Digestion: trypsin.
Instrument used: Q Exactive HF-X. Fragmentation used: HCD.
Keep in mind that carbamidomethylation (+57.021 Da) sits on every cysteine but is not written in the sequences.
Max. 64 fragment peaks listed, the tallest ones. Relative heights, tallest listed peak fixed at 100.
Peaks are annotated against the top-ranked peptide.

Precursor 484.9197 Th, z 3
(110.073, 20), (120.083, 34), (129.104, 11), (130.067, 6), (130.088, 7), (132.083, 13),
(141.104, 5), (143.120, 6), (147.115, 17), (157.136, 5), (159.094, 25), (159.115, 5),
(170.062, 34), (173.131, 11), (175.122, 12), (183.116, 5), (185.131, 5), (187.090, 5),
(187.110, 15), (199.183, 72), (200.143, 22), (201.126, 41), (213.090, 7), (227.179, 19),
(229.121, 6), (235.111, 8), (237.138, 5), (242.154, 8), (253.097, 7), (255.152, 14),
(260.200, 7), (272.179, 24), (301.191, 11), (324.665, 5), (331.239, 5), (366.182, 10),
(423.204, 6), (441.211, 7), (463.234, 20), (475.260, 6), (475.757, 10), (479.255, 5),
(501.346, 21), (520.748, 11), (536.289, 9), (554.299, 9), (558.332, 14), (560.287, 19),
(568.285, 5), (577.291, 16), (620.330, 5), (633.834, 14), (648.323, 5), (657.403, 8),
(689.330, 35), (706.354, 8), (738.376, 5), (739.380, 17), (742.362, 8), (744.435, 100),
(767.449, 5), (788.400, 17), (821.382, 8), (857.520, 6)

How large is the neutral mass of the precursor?
By the relation M = (m/z − 1.00728) × 3, M is 1451.737 Da.

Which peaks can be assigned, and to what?
y1	175.122
y5	560.287
y6	689.330
y7	788.400
y8++	463.234
y9++	520.748
y10++	577.291
y11++	633.834
y10-H2O++	568.285
a2	272.179
internal LDH	366.182
internal HVEG	423.204
imm(H)	110.073
imm(W)	159.094

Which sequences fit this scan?
WILDHVEGAQER, almost certain
Probably co-isolated: LISVSGIGPK/2 at m/z 485.81, with y1 147.115, b2 227.179, y3 301.191, y6 558.332, y7 657.403, y8 744.435, y9 857.520